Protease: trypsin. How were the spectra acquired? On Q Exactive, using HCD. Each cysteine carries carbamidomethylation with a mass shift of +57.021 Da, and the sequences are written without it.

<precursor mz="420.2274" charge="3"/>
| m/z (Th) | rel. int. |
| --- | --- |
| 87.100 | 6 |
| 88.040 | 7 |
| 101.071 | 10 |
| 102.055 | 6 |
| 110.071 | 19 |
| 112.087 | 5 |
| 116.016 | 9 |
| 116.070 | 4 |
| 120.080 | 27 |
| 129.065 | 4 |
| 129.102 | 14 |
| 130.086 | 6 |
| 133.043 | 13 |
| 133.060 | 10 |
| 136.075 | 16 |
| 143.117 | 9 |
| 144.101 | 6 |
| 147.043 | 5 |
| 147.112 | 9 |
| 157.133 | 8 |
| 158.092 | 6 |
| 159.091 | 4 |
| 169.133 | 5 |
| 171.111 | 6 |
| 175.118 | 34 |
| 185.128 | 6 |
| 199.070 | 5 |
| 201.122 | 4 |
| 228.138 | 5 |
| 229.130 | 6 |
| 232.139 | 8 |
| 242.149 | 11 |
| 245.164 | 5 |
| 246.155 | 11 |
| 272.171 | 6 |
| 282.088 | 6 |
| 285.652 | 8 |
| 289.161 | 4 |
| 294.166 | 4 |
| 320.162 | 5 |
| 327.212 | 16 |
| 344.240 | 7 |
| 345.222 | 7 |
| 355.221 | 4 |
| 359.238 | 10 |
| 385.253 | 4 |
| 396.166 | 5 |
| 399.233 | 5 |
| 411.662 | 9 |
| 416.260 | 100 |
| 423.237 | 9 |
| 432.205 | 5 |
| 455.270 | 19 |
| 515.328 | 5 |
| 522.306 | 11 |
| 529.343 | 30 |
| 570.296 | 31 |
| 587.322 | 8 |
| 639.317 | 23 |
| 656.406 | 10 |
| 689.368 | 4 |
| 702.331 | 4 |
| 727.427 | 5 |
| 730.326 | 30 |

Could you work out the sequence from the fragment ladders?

Converting the precursor at m/z 420.2274 (3+) to neutral mass gives 1257.660 Da.

Start at 19.018 (water plus a proton) and follow the y series from the C-terminus:
y1 175.118: +156.100 = R
y2 246.155: +71.037 = A
y3 359.238: +113.083 = L/I
y4 416.260: +57.022 = G
y5 529.343: +113.083 = L/I
y6 689.368: +160.025 = C(+57.02)
What remains between the final y ion and the whole peptide (MH+)? 569.30 = an unread stretch

The b ions, taken from the N-terminus, build up from a proton (1.007):
b? 327.212: +326.205 = an unread stretch
b? 455.270: +128.058 = Q
b? 570.296: +115.026 = D
b? 730.326: +160.030 = C(+57.02)

These steps get as far as [326.205]QDCLGLAR, leaving the gaps open. L = Leu or Ile.

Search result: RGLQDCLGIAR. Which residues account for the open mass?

326.205 = RGL (calculated 326.207)
Calculated mass 1257.661 Da; observed 1257.660 Da.

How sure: very high, 99%
Matched peaks: y4+ at 416.260 | y1+ at 175.118 | b5+ at 570.296 | y5+ at 529.343 | b6+ at 730.326 | b4+ at 455.270 | b3+ at 327.212 | immonium C(cam) at 133.043 | y2+ at 246.155 | internal LQ at 242.149 | y3+ at 359.238 | immonium Q at 101.071 | internal GL-CO at 143.117 | internal IA-CO at 157.133 | b5++ at 285.652 | immonium D at 88.040 | y2-NH3+ at 229.130 | internal GL at 171.111 | internal IA at 185.128 | y1-NH3+ at 158.092 | immonium R-NH3 at 112.087 | b4++ at 228.138 | y4-NH3+ at 399.233 | y6+ at 689.368 | a6+ at 702.331